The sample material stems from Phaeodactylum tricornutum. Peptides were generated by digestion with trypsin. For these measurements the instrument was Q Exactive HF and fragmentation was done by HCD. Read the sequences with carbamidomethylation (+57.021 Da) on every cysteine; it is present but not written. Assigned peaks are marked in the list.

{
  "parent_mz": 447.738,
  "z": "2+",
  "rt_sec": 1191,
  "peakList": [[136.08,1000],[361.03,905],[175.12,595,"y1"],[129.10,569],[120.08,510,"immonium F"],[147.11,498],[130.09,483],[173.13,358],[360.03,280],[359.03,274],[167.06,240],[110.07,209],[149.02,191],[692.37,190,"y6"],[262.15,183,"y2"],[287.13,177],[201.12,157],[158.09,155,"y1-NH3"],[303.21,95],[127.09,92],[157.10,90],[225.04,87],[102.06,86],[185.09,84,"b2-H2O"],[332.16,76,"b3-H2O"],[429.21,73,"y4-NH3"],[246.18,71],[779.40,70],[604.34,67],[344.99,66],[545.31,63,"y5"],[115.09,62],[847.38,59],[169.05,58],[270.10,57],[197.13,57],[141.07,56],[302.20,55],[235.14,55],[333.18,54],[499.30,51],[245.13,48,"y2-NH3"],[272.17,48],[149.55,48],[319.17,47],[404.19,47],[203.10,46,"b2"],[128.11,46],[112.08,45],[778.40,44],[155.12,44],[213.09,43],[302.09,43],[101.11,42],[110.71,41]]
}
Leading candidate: TTFVPSSR - 95%
Modified residues: none
Formula: C39H63N11O13
Theoretical neutral mass: 893.4607 Da
Protein's organism: Phaeodactylum tricornutum
Measured neutral mass: 893.461 Da